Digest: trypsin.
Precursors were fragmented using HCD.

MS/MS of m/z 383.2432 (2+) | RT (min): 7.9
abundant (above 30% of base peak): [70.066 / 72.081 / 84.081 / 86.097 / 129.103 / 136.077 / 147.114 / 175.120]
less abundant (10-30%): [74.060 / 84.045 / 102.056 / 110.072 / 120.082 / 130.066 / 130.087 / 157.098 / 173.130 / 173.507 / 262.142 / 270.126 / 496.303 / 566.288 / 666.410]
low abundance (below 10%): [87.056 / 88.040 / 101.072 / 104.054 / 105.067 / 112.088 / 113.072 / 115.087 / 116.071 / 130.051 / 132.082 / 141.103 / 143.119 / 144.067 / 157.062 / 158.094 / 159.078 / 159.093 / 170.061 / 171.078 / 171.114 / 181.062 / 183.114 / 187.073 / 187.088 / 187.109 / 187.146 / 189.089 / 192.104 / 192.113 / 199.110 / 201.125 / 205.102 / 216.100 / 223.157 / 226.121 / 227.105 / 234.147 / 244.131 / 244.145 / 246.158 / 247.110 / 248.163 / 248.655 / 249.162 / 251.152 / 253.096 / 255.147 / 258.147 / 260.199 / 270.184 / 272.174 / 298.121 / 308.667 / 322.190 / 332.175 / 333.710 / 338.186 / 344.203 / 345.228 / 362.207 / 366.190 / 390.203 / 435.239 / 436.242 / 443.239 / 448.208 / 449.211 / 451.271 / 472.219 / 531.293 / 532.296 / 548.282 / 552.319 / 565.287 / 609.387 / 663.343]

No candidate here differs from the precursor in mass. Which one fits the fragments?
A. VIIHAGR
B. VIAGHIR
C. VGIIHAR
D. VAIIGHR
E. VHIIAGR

C fits best. Totals of matched b and y ions: 3 for A, 3 for B, 9 for C, 4 for D and 3 for E.

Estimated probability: 95%
Interpreted peaks: imm. V 72.081, imm. L/I 86.097, imm. H 110.072, imm. R-NH3 112.088, a2 129.103, b2 157.098, y1-NH3 158.094, y1 175.120, y2 246.158, y4 2+ 248.655, b3 270.184, int(IHA) 322.190, y6 2+ 333.710, y3-NH3 366.190, y4 496.303, y5 609.387, y6 666.410